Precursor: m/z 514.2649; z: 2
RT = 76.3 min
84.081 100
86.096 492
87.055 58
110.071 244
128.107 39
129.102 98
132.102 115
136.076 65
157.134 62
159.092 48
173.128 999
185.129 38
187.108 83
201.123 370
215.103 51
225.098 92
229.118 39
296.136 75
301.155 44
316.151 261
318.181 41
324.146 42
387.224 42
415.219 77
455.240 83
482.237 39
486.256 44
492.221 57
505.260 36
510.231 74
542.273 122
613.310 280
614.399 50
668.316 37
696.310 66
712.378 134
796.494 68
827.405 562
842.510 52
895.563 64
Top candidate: SLDVASHWL, 99%
PTMs: none; Calculated mass: 1026.5134 Da; Mass error: +1.8 ppm; Intensity explained: 81%; Cleavages seen: 7 of 8; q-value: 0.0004
Peaks accounted for:
86.10: imm L/I
110.07: imm H
132.10: y1
159.09: imm W
173.13: a2
187.11: int. DV-CO
201.12: b2
215.10: int. DV
225.10: int. SH
229.12: int. LD
296.14: int. ASH
316.15: b3
318.18: y2
324.15: int. HW
387.22: a4
415.22: b4
455.24: y3
486.26: b5
505.26: precursor-H2O++
542.27: y4
613.31: y5
712.38: y6
827.41: y7

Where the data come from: The origin of the sample is Homo sapiens. The sample: run type: fraction series; strain: SK-N-MC expressing HLA-A*02:01; material: cells; health: Ewing sarcoma; treatment: interferon gamma; dose: 100 IU/mL; time: 24 h; extract: HLA class I peptides (bb7.2 immunoprecipitation); fraction: 7. Protease: none. Mass spectrometer: Orbitrap Fusion. Fragmentation method: HCD.